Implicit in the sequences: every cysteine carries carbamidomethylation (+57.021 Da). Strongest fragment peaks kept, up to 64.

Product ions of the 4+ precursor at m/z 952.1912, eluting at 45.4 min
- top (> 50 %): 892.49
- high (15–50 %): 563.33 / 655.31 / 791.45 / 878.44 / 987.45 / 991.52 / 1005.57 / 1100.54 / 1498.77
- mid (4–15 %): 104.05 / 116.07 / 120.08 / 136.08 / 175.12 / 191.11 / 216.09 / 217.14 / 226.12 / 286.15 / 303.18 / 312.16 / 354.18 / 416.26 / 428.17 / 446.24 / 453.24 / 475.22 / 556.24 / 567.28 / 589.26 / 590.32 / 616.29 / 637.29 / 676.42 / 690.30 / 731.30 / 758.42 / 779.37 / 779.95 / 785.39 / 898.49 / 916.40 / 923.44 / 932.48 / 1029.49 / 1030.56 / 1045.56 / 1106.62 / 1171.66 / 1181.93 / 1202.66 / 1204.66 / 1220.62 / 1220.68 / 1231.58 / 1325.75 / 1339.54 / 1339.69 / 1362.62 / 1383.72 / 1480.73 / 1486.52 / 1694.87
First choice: SDPQGAVNFALMMSQMEGGCPVDYNTITDLFLQR
Match confidence: confident, 99%
Close rivals: none in contention
Modifications: only the fixed ones | Theoretical neutral mass: 3804.7256 Da | Error: +2.7 ppm | Bond coverage: 21 of 33 | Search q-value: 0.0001 | Precursor neutral mass: 3804.736 Da | Stretches of unproven order: S1-Q4, G5-A6, N8-F9, S14-C20, P21-V22
Interpreted peaks: 892.49 = y7; 1005.57 = y8; 1100.54 = b11; 987.45 = b10; 791.45 = y6; 563.33 = y4; 1498.77 = y12; 655.31 = b7; 916.40 = b9; 676.42 = y5; 1220.68 = y10; 1231.58 = b12; 416.26 = y3; 1106.62 = y9; 1383.72 = y11; 312.16 = int. PVD; 354.18 = int. PQGA; 556.24 = b6; 637.29 = b7-H2O; 1694.87 = y14; 1362.62 = b13; 589.26 = int. PVDYN; 104.05 = M immonium; 286.15 = y2-NH3; 303.18 = y2; 446.24 = int. NFAL; 475.22 = int. PVDY; 1202.66 = y10-H2O; 1480.73 = y12-H2O; 428.17 = b4; 453.24 = int. PQGAV; 120.08 = F immonium; 175.12 = y1

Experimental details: The sample derives from Actinidia chinensis. Extracellular vesicles (pollensomes) were isolated from the medium of kiwi pollen germinated in vitro and profiled by proteomics. The aim was to characterise the vesicle proteome and its markers such as ALIX homolog. Experimental condition: material: extracellular vesicles from pollen; treatment: germinated pollen; medium: germination medium (10% sucrose, boric acid, calcium nitrate). The digesting enzyme was trypsin. Recorded on TripleTOF 6600.